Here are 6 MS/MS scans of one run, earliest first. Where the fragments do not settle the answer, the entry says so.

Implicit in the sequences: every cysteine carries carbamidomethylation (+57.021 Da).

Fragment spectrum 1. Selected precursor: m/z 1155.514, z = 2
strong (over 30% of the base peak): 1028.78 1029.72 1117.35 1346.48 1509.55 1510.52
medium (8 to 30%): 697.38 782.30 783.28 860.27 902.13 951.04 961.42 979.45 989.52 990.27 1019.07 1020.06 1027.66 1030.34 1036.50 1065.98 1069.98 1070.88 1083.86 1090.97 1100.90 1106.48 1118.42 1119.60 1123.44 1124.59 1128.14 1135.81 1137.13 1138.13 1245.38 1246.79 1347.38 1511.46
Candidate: SIDENQIYTQQEYTEYER at M+1
Assignment confidence: 90%
Interpreted peaks:
* 860.27 = y6
* 1117.35 = y8
* 1245.38 = y9
* 1346.48 = y10
* 1509.55 = y11
* 782.30 = b7-H2O
* 1118.42 = y8 M+1
* 1347.38 = y10 M+1
* 1510.52 = y11 M+1

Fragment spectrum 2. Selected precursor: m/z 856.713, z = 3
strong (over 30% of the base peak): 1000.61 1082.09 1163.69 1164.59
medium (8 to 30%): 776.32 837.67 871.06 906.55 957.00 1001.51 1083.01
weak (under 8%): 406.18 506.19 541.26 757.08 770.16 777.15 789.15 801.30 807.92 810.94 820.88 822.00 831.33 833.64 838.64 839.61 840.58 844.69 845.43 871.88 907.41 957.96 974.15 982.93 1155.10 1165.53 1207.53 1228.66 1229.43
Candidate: IEYYSTADDYMDMEGVVRDPAK
Assignment confidence: 90%
Interpreted peaks:
* 871.06 = y15++
* 906.55 = y16++
* 957.00 = y17++
* 1000.61 = y18++
* 1082.09 = y19++
* 1163.69 = y20++
* 776.32 = y20+++
* 406.18 = b3
* 982.93 = b17-H2O++

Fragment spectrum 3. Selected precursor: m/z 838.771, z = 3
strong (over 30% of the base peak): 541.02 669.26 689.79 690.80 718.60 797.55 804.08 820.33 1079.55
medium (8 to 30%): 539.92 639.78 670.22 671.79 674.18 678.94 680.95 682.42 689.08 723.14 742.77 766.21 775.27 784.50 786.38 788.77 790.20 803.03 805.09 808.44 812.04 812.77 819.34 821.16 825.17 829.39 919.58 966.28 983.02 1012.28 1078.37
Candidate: none found

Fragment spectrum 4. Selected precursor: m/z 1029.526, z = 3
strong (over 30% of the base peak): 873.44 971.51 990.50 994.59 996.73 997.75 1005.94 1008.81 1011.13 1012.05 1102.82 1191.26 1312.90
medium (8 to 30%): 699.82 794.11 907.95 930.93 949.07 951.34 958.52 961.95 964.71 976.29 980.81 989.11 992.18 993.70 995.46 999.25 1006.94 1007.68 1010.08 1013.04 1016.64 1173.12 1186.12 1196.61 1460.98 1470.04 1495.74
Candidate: TALLGPDAKPDELNVVQVETMCLQDSIK at M+2
Assignment confidence: 45%
Interpreted peaks:
* 994.59 = y8
* 971.51 = y26+++
* 964.71 = b10
* 930.93 = b18++
* 1470.04 = b27++
* 1102.82 = b21-H2O++
* 1460.98 = b27-H2O++
* 995.46 = y8 M+1

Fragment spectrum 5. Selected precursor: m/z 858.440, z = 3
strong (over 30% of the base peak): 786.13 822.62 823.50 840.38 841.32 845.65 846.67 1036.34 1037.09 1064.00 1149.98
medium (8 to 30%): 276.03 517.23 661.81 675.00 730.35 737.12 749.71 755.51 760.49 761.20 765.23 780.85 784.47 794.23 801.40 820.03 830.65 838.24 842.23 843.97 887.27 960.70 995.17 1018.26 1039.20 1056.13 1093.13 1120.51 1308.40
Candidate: GDVLEADSVTNAIEGTDGVVIALGTR at M+1
Assignment confidence: 30%
Interpreted peaks:
* 276.03 = y2
* 517.23 = y5
* 843.97 = y17++
* 1064.00 = b22++
* 1120.51 = b23++
* 784.47 = y16-H2O++

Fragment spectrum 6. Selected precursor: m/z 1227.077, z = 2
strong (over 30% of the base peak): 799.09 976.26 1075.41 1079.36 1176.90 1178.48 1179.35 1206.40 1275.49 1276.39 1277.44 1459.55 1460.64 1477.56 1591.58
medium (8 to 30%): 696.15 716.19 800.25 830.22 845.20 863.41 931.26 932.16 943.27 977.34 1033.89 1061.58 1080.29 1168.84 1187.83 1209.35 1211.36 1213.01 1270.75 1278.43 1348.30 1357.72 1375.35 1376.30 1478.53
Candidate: GVDESDIESFVVTVLSDVTEANQ
Assignment confidence: 90%
Interpreted peaks:
* 863.41 = y8
* 976.26 = y9
* 1075.41 = y10
* 1275.49 = y12
* 716.19 = b7
* 845.20 = b8
* 932.16 = b9
* 1079.36 = b10
* 1178.48 = b11
* 1277.44 = b12
* 1477.56 = b14
* 1459.55 = b14-H2O
* 977.34 = y9 M+1
* 1080.29 = b10 M+1
* 1276.39 = y12 M+1
* 1278.43 = b12 M+1
* 1460.64 = b14-H2O M+1
* 1478.53 = b14 M+1

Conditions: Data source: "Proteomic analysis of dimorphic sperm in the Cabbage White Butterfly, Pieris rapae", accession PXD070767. Sample source (organism): Pieris rapae rapae. The study characterizes the sperm proteome of the Cabbage White butterfly, comparing fertilizing eupyrene sperm with anucleate apyrene sperm. Sperm morphs were separated by panning from wild-caught adult males, pooled three males per biological replicate (six per morph), and analyzed label-free with technical replicates. Sample conditions: health: wild-caught adult male. Protein digestion was performed with trypsin. Instrument: Orbitrap Fusion Lumos (fragmentation by CID). Fragment masses are of low resolution, good to about 0.5 m/z.